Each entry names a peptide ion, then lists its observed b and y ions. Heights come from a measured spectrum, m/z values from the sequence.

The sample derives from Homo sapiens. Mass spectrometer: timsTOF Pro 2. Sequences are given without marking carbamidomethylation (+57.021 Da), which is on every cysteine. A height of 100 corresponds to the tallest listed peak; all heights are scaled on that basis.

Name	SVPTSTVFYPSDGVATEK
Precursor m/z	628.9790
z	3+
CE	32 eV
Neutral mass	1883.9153
# ProductMz	Relative	ion
360.182	51	y7(2+)
377.203	53	y3
448.240	36	y4
452.225	75	y9(2+)
472.240	38	b5
533.756	75	y10(2+)
573.288	69	b6
604.330	35	y6
672.356	30	b7
719.357	35	y7
806.389	40	y8
819.425	32	b8
849.915	44	y16(2+)
903.442	100	y9
1066.505	34	y10
END

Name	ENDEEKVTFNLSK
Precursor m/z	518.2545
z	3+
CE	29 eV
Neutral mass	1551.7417
# ProductMz	Relative	ion
347.229	41	y3
461.272	56	y4
533.301	87	y9(2+)
597.822	43	y10(2+)
608.340	36	y5
617.205	75	b5
655.335	69	y11(2+)
709.388	24	y6
712.357	100	y12(2+)
945.416	54	b8
END

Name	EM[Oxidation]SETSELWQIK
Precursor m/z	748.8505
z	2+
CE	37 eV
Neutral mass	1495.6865
# ProductMz	Relative	ion
277.085	100	b2
574.335	63	y4
816.461	44	y6
903.493	64	y7
1004.541	57	y8
1133.584	66	y9
1220.616	27	y10
END

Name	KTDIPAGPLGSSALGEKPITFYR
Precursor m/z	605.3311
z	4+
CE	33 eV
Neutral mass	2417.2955
# ProductMz	Relative	ion
278.160	96	b5(2+)
338.182	65	y2
342.190	60	b7(2+)
345.177	22	b3
390.716	73	b8(2+)
458.261	41	b4
485.251	74	y3
519.285	48	b11(2+)
555.801	43	y9(2+)
586.298	66	y4
598.320	60	b13(2+)
612.343	83	y10(2+)
626.351	31	b6
683.372	100	b7
691.377	69	y12(2+)
734.893	66	y13(2+)
763.404	72	y14(2+)
796.435	69	y6
819.946	48	y15(2+)
868.473	37	y16(2+)
893.509	50	b9
896.983	39	y17(2+)
924.530	39	y7
950.531	34	b10
1037.563	29	b11
1110.594	40	y9
1195.632	13	b13
1223.678	17	y10
END

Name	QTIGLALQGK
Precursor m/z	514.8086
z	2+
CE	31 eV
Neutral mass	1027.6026
# ProductMz	Relative	ion
332.193	74	y3
343.198	41	b3
400.219	48	b4
445.277	47	y4
516.314	100	y5
629.398	29	y6
686.420	54	y7
697.424	28	b7
799.504	50	y8
882.504	31	b9
900.551	39	y9
END

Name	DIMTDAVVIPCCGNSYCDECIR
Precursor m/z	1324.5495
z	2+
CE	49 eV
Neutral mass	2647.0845
# ProductMz	Relative	ion
576.233	59	b5
647.271	63	b6
692.303	40	y5
746.339	41	b7
845.407	35	b8
852.334	53	y6
958.491	100	b9
END

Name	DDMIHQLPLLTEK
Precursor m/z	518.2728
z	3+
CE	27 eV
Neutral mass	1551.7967
# ProductMz	Relative	ion
350.716	59	y6(2+)
370.655	100	b6(2+)
377.203	49	y3
490.287	81	y4
539.816	85	y9(2+)
603.371	32	y5
612.245	40	b5
639.332	23	b11(2+)
661.879	57	y11(2+)
700.424	42	y6
740.303	24	b6
813.508	60	y7
853.387	38	b7
END

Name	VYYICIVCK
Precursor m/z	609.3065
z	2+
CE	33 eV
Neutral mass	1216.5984
# ProductMz	Relative	ion
263.139	22	b2
307.143	58	y2
406.212	100	y3
519.296	62	y4
679.327	64	y5
792.411	66	y6
955.474	78	y7
1118.537	24	y8
END

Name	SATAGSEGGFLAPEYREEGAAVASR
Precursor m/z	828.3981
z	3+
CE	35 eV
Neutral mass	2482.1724
# ProductMz	Relative	ion
260.124	17	b3
331.161	59	b4
333.188	56	y3
388.183	46	b5
475.215	57	b6
523.273	82	y10(2+)
604.257	44	b7
604.805	67	y11(2+)
661.279	59	b8
669.326	62	y12(2+)
717.852	80	y13(2+)
753.371	100	y14(2+)
760.395	43	y8
809.913	65	y15(2+)
865.369	62	b10
883.447	63	y16(2+)
889.437	49	y9
911.958	48	y17(2+)
940.469	81	y18(2+)
978.453	49	b11
1004.990	12	y19(2+)
1048.506	25	y20(2+)
1049.490	27	b12
1077.016	44	y21(2+)
1112.535	37	y22(2+)
1163.059	28	y23(2+)
END

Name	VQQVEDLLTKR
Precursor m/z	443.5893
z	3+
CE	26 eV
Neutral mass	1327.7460
# ProductMz	Relative	ion
356.193	95	b3
404.262	58	y3
437.753	98	y7(2+)
455.261	72	b4
487.287	100	y8(2+)
517.346	52	y4
584.304	36	b5
615.346	40	y10(2+)
630.430	55	y5
745.457	62	y6
874.499	97	y7
973.568	83	y8
END

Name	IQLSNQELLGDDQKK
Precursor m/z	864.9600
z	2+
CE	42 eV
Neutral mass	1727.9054
# ProductMz	Relative	ion
242.150	84	b2
442.266	100	b4
518.293	45	y4
633.320	45	y5
684.367	19	b6
690.342	67	y6
803.426	30	y7
813.410	38	b7
916.510	72	y8
926.494	59	b8
1045.552	42	y9
1374.686	30	y12
1487.770	59	y13
END

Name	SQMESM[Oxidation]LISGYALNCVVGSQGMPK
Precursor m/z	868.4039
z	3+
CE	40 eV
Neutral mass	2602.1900
# ProductMz	Relative	ion
244.166	100	y2
704.340	79	y7
803.408	46	y8
902.476	59	y9
936.417	47	b8
1080.470	41	b10
1176.550	20	y11
1243.533	36	b11
END

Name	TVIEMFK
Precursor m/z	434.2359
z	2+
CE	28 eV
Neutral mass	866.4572
# ProductMz	Relative	ion
294.181	44	y2
425.222	20	y3
554.264	38	y4
667.348	100	y5
766.417	12	y6
END